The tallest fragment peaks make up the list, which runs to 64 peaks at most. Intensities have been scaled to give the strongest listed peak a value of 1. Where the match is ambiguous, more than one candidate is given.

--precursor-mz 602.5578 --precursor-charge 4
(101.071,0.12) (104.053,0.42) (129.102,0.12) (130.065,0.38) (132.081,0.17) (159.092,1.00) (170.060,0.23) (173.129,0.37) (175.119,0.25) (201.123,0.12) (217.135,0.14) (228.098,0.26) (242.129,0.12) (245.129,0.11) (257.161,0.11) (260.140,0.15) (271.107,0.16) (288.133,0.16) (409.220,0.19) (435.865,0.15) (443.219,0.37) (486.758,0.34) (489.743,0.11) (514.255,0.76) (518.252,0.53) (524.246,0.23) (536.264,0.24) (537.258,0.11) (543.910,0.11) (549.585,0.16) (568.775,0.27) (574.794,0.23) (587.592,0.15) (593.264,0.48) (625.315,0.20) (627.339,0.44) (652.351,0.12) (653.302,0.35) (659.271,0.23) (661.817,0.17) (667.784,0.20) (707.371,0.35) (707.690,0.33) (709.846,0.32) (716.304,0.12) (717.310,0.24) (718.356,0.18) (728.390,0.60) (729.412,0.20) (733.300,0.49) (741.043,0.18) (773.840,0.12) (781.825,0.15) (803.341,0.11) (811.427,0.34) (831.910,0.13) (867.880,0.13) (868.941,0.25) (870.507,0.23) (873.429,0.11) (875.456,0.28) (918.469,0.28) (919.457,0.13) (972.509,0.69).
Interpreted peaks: y1 +R at 175.119 | y3 +MH at 443.219 | y4 +A at 514.255 | y5 +L at 627.339 | y6 +T at 728.390 | y7 +F at 875.456 | y8 +P at 972.509 | y8++ at 486.758 | y13++ at 811.427 | y14++ +D at 868.941 | y15++ +V at 918.469 | y19+++ at 707.371 | y20+++ +T at 741.043 | b2 +WT at 288.133 | b12++ at 661.817 | b13++ +I at 718.356 | b12-NH3++ at 653.302 | b13-NH3++ at 709.846 | b15-NH3++ at 831.910 | a2 at 260.140 | int(PF-CO) at 217.135 | int(PF) at 245.129 | immonium Q at 101.071 | immonium M at 104.053 | immonium W at 159.092
Suggested sequence: WTGGGIVDHRQDIPFTLAMHR, probability 0.99
Modifications: none
Theoretical neutral mass: 2406.2015 Da
Error: +0.2 ppm
Precursor neutral mass: 2406.202 Da

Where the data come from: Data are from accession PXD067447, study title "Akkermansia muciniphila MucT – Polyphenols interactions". Species sampled: Akkermansia muciniphila ATCC BAA-835. Conditions of this sample: strain: MucT (ATCC BAA-835); material: cells; medium: basal medium; treatment: vehicle control; time: 21 h. Protein digestion was performed with trypsin. The measurements used Orbitrap Exploris 480 as the mass spectrometer and HCD for fragmentation.